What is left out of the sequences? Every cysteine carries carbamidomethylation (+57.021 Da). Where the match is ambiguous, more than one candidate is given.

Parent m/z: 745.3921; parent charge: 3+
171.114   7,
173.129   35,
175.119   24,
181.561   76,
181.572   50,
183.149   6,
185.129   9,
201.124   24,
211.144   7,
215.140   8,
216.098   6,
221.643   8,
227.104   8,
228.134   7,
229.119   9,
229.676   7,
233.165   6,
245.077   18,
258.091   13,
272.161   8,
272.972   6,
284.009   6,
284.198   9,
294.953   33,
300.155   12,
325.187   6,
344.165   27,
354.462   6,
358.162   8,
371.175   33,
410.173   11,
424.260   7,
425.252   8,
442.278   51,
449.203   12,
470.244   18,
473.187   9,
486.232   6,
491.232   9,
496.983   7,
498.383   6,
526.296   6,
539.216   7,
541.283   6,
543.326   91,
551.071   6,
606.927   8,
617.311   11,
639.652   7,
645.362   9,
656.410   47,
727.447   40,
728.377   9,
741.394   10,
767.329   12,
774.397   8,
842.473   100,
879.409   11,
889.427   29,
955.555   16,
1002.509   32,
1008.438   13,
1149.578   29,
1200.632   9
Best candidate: SLAPCLVFFDEIDAITPK[Acetyl]R
Confidence: 99%
Precursor mass error: +4.1 ppm; Share of listed intensity explained: 55%; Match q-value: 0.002; Protein's organism: Saccharomyces cerevisiae; Order not fixed by the main ion series: S1-L2, P4-V7, F8-E11, P17-K18
Explained peaks: 173.129 -> a2 | 175.119 -> y1 | 185.129 -> internal-LA | 201.124 -> b2 | 215.140 -> internal-IT | 221.643 -> y3++ | 229.119 -> internal-ID | 245.077 -> internal-DE | 258.091 -> internal-PC | 272.161 -> b3 | 300.155 -> internal-IDA | 358.162 -> internal-DEI | 371.175 -> internal-PCL | 410.173 -> internal-FFD | 425.252 -> y3-NH3 | 442.278 -> y3 | 470.244 -> internal-PCLV | 473.187 -> internal-DEID | 526.296 -> y4-NH3 | 539.216 -> internal-FFDE | 543.326 -> y4 | 617.311 -> internal-PCLVF | 656.410 -> y5 | 727.447 -> y6 | 741.394 -> b7 | 842.473 -> y7 | 955.555 -> y8

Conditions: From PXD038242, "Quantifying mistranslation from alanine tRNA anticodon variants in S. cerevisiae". Sample from Saccharomyces cerevisiae. Recorded for this sample: material: cells; medium: medium lacking leucine and uracil. Protein cleavage by trypsin. MS/MS on Orbitrap Eclipse, fragmentation by HCD.